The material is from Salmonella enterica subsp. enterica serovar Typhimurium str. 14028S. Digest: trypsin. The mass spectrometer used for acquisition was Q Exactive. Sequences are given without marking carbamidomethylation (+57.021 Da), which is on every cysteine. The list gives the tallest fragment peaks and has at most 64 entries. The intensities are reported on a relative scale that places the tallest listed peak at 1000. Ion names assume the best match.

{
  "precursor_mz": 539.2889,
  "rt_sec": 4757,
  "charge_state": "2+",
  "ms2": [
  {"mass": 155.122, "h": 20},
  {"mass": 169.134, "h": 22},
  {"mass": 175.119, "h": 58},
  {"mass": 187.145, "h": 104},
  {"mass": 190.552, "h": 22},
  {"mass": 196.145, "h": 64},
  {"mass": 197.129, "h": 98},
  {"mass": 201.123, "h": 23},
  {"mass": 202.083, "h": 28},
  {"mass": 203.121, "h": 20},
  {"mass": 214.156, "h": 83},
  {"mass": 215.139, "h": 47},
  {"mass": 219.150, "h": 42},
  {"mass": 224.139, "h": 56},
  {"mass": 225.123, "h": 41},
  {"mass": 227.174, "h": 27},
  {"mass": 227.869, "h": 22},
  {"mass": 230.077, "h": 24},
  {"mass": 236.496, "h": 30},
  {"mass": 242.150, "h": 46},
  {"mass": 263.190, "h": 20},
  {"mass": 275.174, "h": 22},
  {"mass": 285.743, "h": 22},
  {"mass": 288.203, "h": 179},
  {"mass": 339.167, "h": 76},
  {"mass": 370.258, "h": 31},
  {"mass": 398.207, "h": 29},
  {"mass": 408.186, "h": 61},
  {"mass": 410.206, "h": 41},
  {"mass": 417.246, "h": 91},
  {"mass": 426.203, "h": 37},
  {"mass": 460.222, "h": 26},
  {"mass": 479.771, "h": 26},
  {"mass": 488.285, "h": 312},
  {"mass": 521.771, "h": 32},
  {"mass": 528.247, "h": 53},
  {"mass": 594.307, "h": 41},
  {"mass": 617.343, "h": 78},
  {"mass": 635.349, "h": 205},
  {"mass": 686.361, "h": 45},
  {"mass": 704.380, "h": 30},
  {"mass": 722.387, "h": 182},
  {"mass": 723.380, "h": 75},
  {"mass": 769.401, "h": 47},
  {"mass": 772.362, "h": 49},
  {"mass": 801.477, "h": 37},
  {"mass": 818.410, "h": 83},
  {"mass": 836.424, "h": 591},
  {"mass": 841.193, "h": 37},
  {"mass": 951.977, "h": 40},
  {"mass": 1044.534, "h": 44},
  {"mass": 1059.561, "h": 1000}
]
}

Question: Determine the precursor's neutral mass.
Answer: Result 1076.563 Da; calc: (m/z − 1.00728) × 2.

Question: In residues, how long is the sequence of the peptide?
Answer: 9 residues long.

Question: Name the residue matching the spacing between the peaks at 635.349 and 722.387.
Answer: They sit 87.038 apart, and that matches serine (S) (residue mass 87.032).

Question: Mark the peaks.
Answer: 836.42 y7, 488.29 y4, 635.35 y5, 722.39 y6, 288.20 y2, 417.25 y3, 214.16 a2, 818.41 y7-H2O, 617.34 y5-H2O, 339.17 b3-NH3, 175.12 y1, 224.14 b2-H2O, 772.36 b7-H2O, 242.15 b2, 410.21 y7-NH3++, 225.12 b2-NH3, 426.20 b4-NH3, 704.38 y6-H2O, 202.08 internal NS

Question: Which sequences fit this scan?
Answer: QLNSFAELR
Probability: 0.99

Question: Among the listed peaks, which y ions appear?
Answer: y1, y2, y3, y4, y5, y6 and y7.